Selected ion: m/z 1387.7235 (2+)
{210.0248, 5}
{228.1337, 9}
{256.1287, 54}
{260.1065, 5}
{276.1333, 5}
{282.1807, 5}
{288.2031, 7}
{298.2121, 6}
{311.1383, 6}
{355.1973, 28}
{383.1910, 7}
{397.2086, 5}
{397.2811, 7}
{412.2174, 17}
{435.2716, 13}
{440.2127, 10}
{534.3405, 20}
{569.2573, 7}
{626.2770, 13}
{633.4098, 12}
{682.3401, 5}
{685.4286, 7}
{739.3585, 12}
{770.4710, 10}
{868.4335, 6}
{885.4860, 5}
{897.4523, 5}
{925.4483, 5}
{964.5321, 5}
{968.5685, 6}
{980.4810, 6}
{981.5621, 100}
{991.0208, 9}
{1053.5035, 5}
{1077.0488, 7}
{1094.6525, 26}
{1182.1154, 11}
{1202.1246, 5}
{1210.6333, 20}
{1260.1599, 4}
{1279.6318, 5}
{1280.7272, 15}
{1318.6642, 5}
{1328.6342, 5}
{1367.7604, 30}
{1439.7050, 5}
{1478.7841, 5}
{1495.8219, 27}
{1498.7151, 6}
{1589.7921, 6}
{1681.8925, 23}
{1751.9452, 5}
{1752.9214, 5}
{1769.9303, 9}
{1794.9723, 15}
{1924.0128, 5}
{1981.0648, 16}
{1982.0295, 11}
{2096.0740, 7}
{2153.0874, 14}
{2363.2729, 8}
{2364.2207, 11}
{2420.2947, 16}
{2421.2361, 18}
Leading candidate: (+42.01)-AAAVGPLGDGELWQSWLPNHVVFLR (prob. 0.99)
PTMs: acetylation on the N-terminus
Calculated monoisotopic mass: 2773.4340 Da
Error: -0.6 ppm
Intensity explained: 71%
Bond coverage: 19 of 24
Order not fixed by the main ion series: A1-A3, P6-L7, P18-N19, L24-R25
Explained peaks:
y2 288.2031
y3 435.2716
y4 534.3405
y5 633.4098
y6 770.4710
y8 981.5621
y9 1094.6525
y10 1280.7272
y11 1367.7604
y12 1495.8219
y13 1681.8925
y14 1794.9723
y15 1924.0128
y16 1981.0648
y16(2+) 991.0208
y17 2096.0740
y18 2153.0874
y18(2+) 1077.0488
y20(2+) 1182.1154
y21(2+) 1210.6333
y22(2+) 1260.1599
b3 256.1287
b4 355.1973
b5 412.2174
b11 980.4810
b13 1279.6318
y8-17 964.5321
y12-17 1478.7841
y21-17(2+) 1202.1246
a3 228.1337
int. PLGD 383.1910
int. PLGDG 440.2127
int. PLGDGE 569.2573

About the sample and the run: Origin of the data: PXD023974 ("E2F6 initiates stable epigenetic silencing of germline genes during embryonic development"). The sample originates from Mus musculus. Recorded for this sample: strain: E14TG2a embryonic stem cells; material: nuclear extract; genotype: control (no tagged E2F6); treatment: anti-HA immunoprecipitation. MS used: Q Exactive Plus.